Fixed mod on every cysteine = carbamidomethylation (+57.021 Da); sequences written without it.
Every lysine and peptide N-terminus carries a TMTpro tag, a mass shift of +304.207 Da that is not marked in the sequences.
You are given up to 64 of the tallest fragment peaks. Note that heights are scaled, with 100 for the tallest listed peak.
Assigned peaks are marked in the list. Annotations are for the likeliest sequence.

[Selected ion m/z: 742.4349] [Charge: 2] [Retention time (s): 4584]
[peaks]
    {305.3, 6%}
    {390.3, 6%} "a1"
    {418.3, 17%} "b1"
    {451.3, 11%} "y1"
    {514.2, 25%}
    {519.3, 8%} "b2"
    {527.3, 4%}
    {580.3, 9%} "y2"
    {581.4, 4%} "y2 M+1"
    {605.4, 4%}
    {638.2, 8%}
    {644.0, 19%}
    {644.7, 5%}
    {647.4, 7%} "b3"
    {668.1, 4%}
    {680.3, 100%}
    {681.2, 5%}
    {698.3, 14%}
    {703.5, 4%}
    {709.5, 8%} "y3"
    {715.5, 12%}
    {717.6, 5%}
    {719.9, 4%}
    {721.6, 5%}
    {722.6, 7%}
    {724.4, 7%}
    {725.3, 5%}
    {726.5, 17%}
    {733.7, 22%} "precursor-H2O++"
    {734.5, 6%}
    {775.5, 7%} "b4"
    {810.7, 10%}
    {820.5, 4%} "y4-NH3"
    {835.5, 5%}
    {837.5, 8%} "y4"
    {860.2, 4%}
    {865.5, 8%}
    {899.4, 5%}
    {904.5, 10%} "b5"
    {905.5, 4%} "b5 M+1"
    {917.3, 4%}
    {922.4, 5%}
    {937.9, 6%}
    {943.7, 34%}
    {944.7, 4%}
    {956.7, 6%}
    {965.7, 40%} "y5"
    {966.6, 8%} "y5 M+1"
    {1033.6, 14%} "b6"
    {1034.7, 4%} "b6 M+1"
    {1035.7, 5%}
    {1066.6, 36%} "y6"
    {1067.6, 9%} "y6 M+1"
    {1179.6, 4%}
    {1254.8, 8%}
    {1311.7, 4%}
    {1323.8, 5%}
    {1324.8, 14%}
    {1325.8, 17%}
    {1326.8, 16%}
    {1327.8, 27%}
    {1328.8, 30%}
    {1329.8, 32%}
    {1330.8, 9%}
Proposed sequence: ITQQEEK
Probability: 99%
Modified residues: only the fixed ones | Elemental formula: C52[13C]14H112N12[15N]4O21 | Monoisotopic mass: 1482.8539 Da | Backbone bonds with an ion: 6 of 6 | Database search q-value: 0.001 | Species: Homo sapiens | Observed mass: 1482.855 Da

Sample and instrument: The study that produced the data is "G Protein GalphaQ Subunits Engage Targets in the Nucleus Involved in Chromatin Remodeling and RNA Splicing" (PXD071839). Biological source: Homo sapiens. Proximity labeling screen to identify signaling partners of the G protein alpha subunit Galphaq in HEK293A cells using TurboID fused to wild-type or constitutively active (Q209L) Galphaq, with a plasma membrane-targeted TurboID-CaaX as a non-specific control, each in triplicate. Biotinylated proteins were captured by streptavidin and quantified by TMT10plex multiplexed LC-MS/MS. Experimental condition: strain: HEK293A; material: cells; extract: streptavidin pulldown of biotinylated proteins; multiplexed conditions: Galphaq(Q209L)-TurboID, Galphaq(wild type)-TurboID, TurboID-CaaX control. For digestion, trypsin was used. Spectra were recorded on Orbitrap Fusion using CID fragmentation. Fragment m/z values are accurate only to about 0.5.